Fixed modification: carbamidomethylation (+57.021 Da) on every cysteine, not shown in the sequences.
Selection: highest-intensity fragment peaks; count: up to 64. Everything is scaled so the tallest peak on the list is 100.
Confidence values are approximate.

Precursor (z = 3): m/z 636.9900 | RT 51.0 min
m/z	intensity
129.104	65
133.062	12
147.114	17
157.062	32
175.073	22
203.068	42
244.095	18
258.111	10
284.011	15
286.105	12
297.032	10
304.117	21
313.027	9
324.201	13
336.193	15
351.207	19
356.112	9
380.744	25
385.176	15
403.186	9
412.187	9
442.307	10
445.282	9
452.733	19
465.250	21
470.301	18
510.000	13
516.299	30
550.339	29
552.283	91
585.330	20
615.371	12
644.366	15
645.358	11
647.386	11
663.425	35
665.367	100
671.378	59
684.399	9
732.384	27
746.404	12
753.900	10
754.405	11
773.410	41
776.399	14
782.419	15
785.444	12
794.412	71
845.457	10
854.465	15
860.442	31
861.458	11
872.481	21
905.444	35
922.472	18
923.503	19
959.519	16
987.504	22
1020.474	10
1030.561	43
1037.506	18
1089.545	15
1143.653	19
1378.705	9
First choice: SDTVKLEVDQELSNGFK [90%]
Mods: none | Mass error: +0.3 ppm | Matched intensity: 58% | Cleavages seen: 14 of 16 | Protein match: Torsin-1A-interacting protein 1 (TOR1AIP1, Q5JTV8) | Protein's organism: Homo sapiens | Residues whose order the peaks leave open: S1-D2, G15-F16
Explained peaks: 129.10 (y1-H2O) | 147.11 (y1) | 175.07 (a2) | 203.07 (b2) | 244.10 (int(DQ)) | 258.11 (int(QE)) | 286.11 (b3-H2O) | 304.12 (b3) | 351.21 (y3) | 385.18 (b4-H2O) | 403.19 (b4) | 442.31 (int(TVKL)) | 452.73 (y8-H2O++) | 465.25 (y4) | 470.30 (int(VKLE)) | 552.28 (y5) | 644.37 (b6) | 665.37 (y6) | 753.90 (y13++) | 754.41 (y13++ isotope) | 773.41 (b7) | 776.40 (y7-H2O) | 794.41 (y7) | 854.47 (b8-H2O) | 872.48 (b8) | 905.44 (y8-NH3) | 922.47 (y8) | 959.52 (a9) | 987.50 (b9) | 1020.47 (y9-NH3) | 1037.51 (y9) | 1378.71 (y12)

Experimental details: The sample under study is from Homo sapiens. Fragment ions were generated by HCD.